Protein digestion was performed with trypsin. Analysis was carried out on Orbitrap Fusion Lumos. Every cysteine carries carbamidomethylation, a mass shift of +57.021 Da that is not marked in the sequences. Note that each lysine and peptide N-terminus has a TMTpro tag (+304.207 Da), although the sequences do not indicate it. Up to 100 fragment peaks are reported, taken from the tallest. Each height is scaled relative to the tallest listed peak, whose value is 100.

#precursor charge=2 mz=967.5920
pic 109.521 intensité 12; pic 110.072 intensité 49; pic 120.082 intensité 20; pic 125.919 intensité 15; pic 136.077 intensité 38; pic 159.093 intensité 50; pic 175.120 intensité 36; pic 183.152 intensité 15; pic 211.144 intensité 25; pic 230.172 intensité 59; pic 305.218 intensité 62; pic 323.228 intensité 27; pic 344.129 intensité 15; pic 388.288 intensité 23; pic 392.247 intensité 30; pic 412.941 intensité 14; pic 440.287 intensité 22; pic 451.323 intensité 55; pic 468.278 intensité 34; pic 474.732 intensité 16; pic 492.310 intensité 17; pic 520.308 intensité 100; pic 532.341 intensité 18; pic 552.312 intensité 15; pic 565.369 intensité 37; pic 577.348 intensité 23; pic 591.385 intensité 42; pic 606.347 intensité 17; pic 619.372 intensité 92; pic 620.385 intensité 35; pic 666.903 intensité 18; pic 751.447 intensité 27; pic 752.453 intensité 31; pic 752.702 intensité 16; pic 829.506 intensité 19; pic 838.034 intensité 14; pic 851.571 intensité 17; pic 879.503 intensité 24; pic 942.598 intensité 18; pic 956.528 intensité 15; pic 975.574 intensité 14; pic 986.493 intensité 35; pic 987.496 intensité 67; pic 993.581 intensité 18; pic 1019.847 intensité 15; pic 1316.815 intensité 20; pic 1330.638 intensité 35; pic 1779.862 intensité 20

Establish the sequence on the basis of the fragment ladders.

Precursor at m/z 967.5920 and 2+, hence neutral mass 1933.169 Da.

y series, read from the C-terminus, starting from water plus a proton (19.018):
y1 451.323: +432.305 = K(+304.21)
y2 565.369: +114.046 = N
y3 751.447: +186.078 = W
y4 879.503: +128.056 = Q
Gap from the last y ion to MH+: 1054.67 = a stretch of undetermined residues

b-ion series, N-terminus onward, starting at 1.007 (a proton):
b1 392.247: +391.240 = S with the terminal +304.21
b2 520.308: +128.061 = Q
b3 619.372: +99.064 = V
b5 829.506: +210.134 = a gap, perhaps L/I + P
b6 942.598: +113.092 = L/I

Between the cleavages of b 942.598 and y 879.503, by the precursor mass: 113.08 = L/I

These singly charged ions give only part of the sequence: SQV[210.134]LLQWNK. Any L could be I.

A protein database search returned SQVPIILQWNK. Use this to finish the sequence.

PI accounts for the 210.134 gap (calc. 210.137).
Its calculated mass is 1933.165 Da, and the precursor gives 1933.169.

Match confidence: 99%
Peak identities: b2 = 520.308, b3 = 619.372, cleaved tag = 305.218, y1 = 451.323, W immonium = 159.093, a3 = 591.385, y2 = 565.369, b1 = 392.247, y3 = 751.447, y4 = 879.503, b5 = 829.506, b6 = 942.598, a2 = 492.310, y5-NH3 = 975.574